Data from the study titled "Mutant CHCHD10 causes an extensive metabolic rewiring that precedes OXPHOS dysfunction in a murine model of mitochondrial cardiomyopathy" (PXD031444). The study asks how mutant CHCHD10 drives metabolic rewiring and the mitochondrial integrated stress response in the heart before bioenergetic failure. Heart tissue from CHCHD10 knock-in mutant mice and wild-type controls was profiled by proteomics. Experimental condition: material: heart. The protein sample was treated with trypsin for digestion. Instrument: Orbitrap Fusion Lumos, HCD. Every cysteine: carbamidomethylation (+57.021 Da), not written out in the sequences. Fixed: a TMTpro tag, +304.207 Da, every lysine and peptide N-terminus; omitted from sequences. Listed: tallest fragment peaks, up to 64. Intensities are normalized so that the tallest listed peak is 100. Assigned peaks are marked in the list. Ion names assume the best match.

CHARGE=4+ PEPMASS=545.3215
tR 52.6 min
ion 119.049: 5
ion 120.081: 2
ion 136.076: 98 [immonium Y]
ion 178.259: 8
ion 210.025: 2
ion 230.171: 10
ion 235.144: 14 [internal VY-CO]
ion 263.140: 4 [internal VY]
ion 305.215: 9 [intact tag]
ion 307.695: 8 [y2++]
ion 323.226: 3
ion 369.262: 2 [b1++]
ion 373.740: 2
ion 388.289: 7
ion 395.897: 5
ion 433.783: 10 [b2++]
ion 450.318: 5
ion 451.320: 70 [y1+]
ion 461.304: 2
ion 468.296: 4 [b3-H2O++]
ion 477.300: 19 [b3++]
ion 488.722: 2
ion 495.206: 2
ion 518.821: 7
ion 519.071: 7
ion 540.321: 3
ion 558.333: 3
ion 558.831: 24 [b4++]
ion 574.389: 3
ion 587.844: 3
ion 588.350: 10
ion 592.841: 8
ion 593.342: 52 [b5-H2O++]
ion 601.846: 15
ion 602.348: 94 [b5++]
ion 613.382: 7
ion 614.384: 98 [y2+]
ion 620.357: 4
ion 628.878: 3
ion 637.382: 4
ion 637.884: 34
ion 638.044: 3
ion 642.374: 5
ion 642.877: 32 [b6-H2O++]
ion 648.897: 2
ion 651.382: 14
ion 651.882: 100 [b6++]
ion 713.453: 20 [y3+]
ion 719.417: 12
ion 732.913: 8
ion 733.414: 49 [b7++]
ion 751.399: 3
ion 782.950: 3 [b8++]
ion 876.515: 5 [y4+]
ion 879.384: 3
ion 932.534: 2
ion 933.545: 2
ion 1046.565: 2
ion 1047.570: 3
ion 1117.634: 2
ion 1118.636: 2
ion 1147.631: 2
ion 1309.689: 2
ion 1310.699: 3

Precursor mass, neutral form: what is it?
Multiplying (m/z − 1.00728) by 4 gives a neutral mass of 2177.257 Da.

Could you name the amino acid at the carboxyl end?
K, lysine.

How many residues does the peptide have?
A total of 10 residues.

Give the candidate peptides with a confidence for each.
KESYSVYVYK (confidence 0.99)